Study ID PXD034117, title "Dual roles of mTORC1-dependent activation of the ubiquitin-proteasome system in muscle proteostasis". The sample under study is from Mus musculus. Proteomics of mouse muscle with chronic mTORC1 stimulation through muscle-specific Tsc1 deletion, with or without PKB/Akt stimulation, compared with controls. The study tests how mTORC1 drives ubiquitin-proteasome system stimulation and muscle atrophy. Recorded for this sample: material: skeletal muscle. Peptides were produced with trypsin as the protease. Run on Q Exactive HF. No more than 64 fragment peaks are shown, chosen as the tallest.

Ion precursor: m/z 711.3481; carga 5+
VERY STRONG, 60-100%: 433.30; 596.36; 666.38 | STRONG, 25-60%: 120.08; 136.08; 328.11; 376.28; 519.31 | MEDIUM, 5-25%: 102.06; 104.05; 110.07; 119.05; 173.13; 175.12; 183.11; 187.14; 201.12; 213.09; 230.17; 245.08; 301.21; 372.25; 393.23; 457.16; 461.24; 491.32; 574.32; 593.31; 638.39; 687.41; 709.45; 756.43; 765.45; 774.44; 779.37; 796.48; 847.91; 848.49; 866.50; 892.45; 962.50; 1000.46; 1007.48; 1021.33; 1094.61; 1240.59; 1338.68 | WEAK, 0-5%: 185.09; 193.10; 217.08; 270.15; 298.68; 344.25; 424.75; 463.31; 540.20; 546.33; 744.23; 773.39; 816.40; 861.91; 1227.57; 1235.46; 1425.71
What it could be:
  (tmt)-AAFFVTLDEDSHC(cam)YNPDDETSLSLYGK(tmt) | very high
Modifications: a TMT 6/10/11-plex tag on the N-terminus, carbamidomethylation on C13 and a TMT 6/10/11-plex tag on K27
Elemental formula: C152[13C]8H236N34[15N]2O53S
Monoisotopic mass: 3551.6808 Da
Mass error: +6.5 ppm
Share of listed intensity explained: 78%
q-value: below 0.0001
Observed mass: 3551.704 Da
Stretches of unproven order: L7-D8, E9-D10, H12-C13, Y14-N15, P16-L22
Ion assignments: 102.06 -> imm. E; 110.07 -> imm. H; 120.08 -> imm. F; 136.08 -> imm. Y; 173.13 -> internal VT-CO; 183.11 -> internal VT-H2O; 185.09 -> internal PD-CO; 201.12 -> internal VT; 213.09 -> internal PD; 217.08 -> internal DE-CO; 230.17 -> intact tag; 245.08 -> internal DE; 298.68 -> y3^2; 301.21 -> b1; 328.11 -> internal PDD; 344.25 -> a2; 372.25 -> b2; 376.28 -> y1; 433.30 -> y2; 457.16 -> internal PDDE; 491.32 -> a3; 519.31 -> b3; 596.36 -> y3; 638.39 -> a4; 666.38 -> b4; 709.45 -> y4; 765.45 -> b5; 796.48 -> y5; 848.49 -> b6-H2O; 861.91 -> b13^2; 866.50 -> b6; 1000.46 -> b15^2; 1094.61 -> b8; 1338.68 -> b10; 1425.71 -> b11
Likely co-fragmented peptide: (tmt)-AC(cam)LISMGYDLGEAEFAR, charge 3, m/z 711.35; its peaks: 175.12 -> y1; 393.23 -> y3; 461.24 -> b2; 574.32 -> b3; 593.31 -> y5; 687.41 -> b4; 774.44 -> b5; 779.37 -> y7; 892.45 -> y8; 962.50 -> b7; 1007.48 -> y9; 1227.57 -> y11; 1240.59 -> b9